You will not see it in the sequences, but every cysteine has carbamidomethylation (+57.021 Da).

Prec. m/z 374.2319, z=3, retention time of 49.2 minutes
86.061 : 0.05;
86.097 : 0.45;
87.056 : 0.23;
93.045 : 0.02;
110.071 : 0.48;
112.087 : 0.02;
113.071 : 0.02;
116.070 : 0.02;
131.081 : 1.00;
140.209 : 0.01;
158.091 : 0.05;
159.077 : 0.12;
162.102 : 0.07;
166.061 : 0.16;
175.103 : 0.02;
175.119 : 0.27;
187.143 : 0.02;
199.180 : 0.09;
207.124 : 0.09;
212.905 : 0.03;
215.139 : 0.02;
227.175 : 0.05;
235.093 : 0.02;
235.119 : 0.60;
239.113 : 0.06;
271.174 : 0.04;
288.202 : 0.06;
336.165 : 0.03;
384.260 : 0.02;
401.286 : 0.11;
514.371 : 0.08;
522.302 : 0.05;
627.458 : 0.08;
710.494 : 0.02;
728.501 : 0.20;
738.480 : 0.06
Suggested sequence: SAPHTLILLR
Match probability: 99%
Monoisotopic mass: 1119.6764 Da
Identified fragments:
m/z 131.081: a(2)+
m/z 235.119: int. PH
m/z 110.071: imm. H
m/z 86.097: imm. L/I
m/z 175.119: y(1)+
m/z 728.501: y(6)+
m/z 159.077: b(2)+
m/z 401.286: y(3)+
m/z 207.124: int. PH-CO
m/z 199.180: int. LI-CO
m/z 627.458: y(5)+
m/z 514.371: y(4)+
m/z 288.202: y(2)+
m/z 239.113: int. HT
m/z 227.175: int. LI
m/z 158.091: y(1)-NH3+
m/z 271.174: y(2)-NH3+
m/z 336.165: int. PHT
m/z 215.139: int. TL
m/z 384.260: y(3)-NH3+
m/z 112.087: imm. R-NH3
m/z 187.143: int. TL-CO
m/z 710.494: y(6)-H2O+

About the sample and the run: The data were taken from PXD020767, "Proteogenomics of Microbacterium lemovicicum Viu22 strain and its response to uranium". Sample species: Microbacterium sp. LEw-1055. Sample conditions: strain: Viu22. Enzyme: trypsin. Instrument used: Q Exactive HF.